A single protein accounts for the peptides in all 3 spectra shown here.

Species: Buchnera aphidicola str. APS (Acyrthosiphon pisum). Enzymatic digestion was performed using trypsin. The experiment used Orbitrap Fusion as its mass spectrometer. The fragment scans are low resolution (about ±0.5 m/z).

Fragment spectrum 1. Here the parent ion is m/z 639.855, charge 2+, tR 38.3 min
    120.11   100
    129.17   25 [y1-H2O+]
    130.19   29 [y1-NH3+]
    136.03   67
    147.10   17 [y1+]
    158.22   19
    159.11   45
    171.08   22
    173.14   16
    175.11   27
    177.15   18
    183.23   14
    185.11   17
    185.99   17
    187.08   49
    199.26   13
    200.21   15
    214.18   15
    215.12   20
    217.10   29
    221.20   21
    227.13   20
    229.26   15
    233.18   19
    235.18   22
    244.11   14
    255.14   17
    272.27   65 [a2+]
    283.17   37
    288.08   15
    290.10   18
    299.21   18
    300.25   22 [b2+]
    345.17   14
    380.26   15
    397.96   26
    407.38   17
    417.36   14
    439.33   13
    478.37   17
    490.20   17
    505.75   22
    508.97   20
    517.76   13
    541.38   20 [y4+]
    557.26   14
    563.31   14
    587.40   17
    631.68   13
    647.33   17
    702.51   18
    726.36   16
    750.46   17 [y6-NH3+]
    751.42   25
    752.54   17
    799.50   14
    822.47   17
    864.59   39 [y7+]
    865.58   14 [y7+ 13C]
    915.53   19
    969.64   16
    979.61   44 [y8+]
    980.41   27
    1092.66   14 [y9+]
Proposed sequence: WIDPIIHAWK
Match confidence: 0.98

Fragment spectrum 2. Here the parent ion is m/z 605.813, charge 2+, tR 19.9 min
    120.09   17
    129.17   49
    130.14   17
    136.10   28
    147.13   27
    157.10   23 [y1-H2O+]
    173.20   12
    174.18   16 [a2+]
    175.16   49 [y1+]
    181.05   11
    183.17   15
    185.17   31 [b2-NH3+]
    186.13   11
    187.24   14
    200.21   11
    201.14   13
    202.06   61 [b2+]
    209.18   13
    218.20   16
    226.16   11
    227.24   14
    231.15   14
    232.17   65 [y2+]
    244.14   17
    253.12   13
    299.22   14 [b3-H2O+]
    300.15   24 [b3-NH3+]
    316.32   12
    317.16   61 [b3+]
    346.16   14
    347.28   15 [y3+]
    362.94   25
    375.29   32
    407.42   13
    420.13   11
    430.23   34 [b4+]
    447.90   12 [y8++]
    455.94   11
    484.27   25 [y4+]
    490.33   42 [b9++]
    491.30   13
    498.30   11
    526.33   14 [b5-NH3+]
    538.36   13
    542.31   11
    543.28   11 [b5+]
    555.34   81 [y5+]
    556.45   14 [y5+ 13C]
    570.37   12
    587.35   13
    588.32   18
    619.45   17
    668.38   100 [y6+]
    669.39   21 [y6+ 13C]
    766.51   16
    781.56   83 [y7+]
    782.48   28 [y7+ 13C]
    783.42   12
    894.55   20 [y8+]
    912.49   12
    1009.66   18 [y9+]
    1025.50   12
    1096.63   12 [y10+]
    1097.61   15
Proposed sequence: NSDLLLAHDGR
Match confidence: 0.99

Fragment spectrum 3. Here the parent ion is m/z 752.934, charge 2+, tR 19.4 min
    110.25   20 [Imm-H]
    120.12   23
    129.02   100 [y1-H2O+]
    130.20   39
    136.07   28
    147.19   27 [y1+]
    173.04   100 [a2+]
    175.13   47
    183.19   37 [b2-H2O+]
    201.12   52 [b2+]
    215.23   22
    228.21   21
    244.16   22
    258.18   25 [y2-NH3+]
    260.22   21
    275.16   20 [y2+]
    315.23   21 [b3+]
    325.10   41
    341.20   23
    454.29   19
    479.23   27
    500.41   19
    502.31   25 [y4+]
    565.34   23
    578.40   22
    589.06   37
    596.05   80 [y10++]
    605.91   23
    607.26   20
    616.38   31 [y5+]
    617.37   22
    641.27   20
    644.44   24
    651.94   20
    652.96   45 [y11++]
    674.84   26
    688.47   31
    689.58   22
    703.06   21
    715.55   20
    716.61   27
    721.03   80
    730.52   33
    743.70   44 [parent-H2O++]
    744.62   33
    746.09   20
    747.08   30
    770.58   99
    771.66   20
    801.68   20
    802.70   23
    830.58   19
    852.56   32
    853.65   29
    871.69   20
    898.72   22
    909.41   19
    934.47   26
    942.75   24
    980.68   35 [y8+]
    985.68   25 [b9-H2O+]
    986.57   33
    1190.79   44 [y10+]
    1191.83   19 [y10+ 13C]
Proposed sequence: SLNPINIHNINKK
Match confidence: 0.99

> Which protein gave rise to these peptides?
Glucose-6-phosphate 1-dehydrogenase (zwf, P57405).

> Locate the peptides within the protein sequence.
SLNPINIHNINKK (269-281), WIDPIIHAWK (447-456), NSDLLLAHDGR (475-485).

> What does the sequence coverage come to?
7% coverage, from 34 of 491 residues.